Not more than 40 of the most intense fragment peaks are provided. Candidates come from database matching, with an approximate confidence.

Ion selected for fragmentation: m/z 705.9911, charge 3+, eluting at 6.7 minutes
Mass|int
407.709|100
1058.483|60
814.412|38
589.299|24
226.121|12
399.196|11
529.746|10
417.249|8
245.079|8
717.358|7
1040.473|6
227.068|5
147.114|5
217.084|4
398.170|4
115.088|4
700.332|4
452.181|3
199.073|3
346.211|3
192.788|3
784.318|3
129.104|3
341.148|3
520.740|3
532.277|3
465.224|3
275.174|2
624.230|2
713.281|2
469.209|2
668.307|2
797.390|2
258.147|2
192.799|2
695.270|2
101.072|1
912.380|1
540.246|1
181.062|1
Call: [Acetyl]-C[Carbamidomethyl]C[Carbamidomethyl]LVPSSLVEDPQGDAAQK (strong, 90%)
Monoisotopic mass: 2114.9613 Da
Mass error: -4.6 ppm
Intensity explained: 91%
Precursor neutral mass: 2114.951 Da
Residues the ladder does not order: C1-V9
Fragment ions: 407.709 (y8^2+), 1058.483 (y10), 814.412 (y8), 589.299 (y6), 226.121 (int. PQ), 399.196 (y8-NH3^2+), 529.746 (y10^2+), 417.249 (y4), 245.079 (int. ED), 717.358 (y7), 1040.473 (y10-H2O), 227.068 (int. ED-H2O), 147.114 (y1), 217.084 (int. ED-CO), 398.170 (int. DPQG), 346.211 (y3), 129.104 (y1-H2O), 341.148 (int. DPQ), 520.740 (y10-H2O^2+), 532.277 (y5), 465.224 (y9^2+), 275.174 (y2), 469.209 (int. PQGDA), 797.390 (y8-NH3), 258.147 (y2-NH3), 101.072 (imm Q), 540.246 (int. PQGDAA)

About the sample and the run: Sample organism: Homo sapiens. Conditions of this sample: material: blood plasma; clinical group: obesity; extract: undepleted plasma digest. For these spectra the fragmentation method was HCD.